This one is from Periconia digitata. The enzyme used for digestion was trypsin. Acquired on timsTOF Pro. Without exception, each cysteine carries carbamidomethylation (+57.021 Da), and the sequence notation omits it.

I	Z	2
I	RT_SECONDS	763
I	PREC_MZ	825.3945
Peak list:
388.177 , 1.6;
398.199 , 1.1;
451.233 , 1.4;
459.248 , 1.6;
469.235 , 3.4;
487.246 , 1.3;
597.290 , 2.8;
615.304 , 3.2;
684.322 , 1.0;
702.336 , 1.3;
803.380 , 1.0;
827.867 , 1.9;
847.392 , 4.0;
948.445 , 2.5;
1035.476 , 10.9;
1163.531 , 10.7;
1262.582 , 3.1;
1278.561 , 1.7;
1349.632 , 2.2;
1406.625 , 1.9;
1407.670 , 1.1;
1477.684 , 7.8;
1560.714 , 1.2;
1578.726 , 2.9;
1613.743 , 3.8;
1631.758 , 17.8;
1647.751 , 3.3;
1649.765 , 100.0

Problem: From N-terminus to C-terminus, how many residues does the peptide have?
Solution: Residue count: 16.

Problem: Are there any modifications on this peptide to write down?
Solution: No.

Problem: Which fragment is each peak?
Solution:
  847.392 y7
  948.445 y8 +T
  1035.476 y9 +S
  1163.531 y10 +Q
  1262.582 y11 +V
  1349.632 y12 +S
  1477.684 y14 +GA
  1578.726 y15 +T
  388.177 b5
  487.246 b6 +V
  615.304 b7 +Q
  702.336 b8 +S
  803.380 b9 +T
  1278.561 b13
  1406.625 b14 +Q
  1560.714 y15-H2O
  469.235 b6-H2O
  597.290 b7-H2O
  684.322 b8-H2O
  1649.765 precursor

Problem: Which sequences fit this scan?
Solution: ATGASVQSTCSDIQPK (prob. 99%)